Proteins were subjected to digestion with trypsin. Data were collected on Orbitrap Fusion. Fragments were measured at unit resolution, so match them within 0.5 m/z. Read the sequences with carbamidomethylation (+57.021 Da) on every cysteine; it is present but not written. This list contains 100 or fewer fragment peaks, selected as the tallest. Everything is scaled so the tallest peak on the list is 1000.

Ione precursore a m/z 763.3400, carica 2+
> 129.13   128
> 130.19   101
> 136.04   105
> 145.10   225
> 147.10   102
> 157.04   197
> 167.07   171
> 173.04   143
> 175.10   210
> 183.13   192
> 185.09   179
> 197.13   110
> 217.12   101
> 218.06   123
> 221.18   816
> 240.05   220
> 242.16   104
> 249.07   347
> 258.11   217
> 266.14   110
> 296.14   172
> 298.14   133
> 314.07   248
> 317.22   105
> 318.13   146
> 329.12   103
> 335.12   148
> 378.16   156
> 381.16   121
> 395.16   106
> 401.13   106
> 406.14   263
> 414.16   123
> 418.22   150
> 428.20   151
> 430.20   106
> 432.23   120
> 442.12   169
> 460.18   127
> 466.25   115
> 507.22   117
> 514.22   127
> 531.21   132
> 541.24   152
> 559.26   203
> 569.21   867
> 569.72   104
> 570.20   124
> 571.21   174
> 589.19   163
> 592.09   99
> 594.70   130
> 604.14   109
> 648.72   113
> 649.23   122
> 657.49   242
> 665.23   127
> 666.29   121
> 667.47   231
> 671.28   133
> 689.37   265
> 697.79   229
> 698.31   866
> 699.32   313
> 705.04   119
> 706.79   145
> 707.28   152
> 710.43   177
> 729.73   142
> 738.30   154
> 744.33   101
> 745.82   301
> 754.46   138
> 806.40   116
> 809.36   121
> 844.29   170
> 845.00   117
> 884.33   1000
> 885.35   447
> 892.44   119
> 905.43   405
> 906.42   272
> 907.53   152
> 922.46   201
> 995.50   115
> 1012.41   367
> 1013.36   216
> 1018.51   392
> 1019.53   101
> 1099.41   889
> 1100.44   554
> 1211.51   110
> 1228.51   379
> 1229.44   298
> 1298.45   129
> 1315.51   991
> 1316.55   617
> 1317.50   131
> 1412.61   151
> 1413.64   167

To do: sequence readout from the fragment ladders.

With m/z 763.3400 and charge 2+, the precursor has a neutral mass of 1524.665 Da.

y series, C-terminal end first, starting from the mass of water plus a proton (19.018):
y1 175.10: +156.08 = R
y2 335.12: +160.02 = C(+57.02)
y3 406.14: +71.02 = A
y4 569.21: +163.07 = Y
y5 698.31: +129.10 = E
y6 884.33: +186.02 = W
y7 1012.41: +128.08 = K/Q
y8 1099.41: +87.00 = S
y9 1228.51: +129.10 = E
y10 1315.51: +87.00 = S
y11 1412.61: +97.10 = P
From the last y ion to the whole peptide (MH+): 113.06 = L/I

b ladder as read from the N-terminus, with a proton (1.007) as the base:
b? 298.14: +297.13 = perhaps C(+57.02) + H (order unknown)
b? 514.22: +216.08 = perhaps D + T, or E + S (order unknown)

The match is the peptide LPSESQWEYACR. Its calculated mass is 1524.667 Da. Caveat: nothing in these steps tells L from I or K from Q.

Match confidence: 0.99
Matched peaks:
Imm-Y 136.04
y1-18 157.04
y1 175.10
a2 183.13
b3 298.14
y2-17 318.13
y2 335.12
y3 406.14
b5 514.22
y4 569.21
y5 698.31
y5 13C 699.32
y11^2 706.79
p-18^2 754.46
y6 884.33
y6 13C 885.35
y7 1012.41
y7 13C 1013.36
y8 1099.41
y8 13C 1100.44
y9 1228.51
y9 13C 1229.44
y10-17 1298.45
y10 1315.51
y10 13C 1316.55
y11 1412.61
y11 13C 1413.64